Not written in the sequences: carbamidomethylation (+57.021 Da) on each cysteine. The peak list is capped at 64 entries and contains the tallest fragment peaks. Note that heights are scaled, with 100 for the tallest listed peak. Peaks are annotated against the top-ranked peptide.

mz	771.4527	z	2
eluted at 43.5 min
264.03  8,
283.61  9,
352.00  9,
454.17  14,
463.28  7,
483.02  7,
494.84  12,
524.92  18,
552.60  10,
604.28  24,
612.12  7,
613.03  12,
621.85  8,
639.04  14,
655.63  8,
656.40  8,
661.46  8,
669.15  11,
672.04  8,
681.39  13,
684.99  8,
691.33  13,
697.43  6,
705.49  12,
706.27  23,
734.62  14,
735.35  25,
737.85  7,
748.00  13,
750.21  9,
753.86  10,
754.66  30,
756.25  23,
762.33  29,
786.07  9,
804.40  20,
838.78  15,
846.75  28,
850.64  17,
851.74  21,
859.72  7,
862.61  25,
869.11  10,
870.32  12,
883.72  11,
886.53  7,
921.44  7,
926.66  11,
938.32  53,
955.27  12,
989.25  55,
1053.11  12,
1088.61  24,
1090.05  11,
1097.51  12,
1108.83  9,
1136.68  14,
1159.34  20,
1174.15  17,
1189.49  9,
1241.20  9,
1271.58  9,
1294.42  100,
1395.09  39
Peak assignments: 1294.42 [b13], 989.25 [y9], 938.32 [b10], 762.33 [parent-H2O++], 604.28 [y5], 1088.61 [y10], 1159.34 [y11], 804.40 [y7], 454.17 [b5], 691.33 [y6], 921.44 [b10-NH3]
Assignment: GILVAVNAISDQITK - 0.99
Modified residues: none
Formula: C68H120N18O22
Calculated monoisotopic mass: 1540.8825 Da
Observed mass: 1540.891 Da
Residues whose order the peaks leave open: G1-V4, N7-A8, D11-I13, T14-K15

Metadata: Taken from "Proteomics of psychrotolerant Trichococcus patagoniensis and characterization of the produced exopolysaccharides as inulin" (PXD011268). Material from Trichococcus patagoniensis was analysed. Recorded for this sample: strain: DSM 18806T; material: cells; treatment: growth at 30 °C; extract: French press lysate, in-gel tryptic digest; fraction: gel slice b. Enzyme used for proteolysis: trypsin. How were the spectra acquired? On LTQ Orbitrap, using CID. Fragment masses are of low resolution, good to about 0.5 m/z.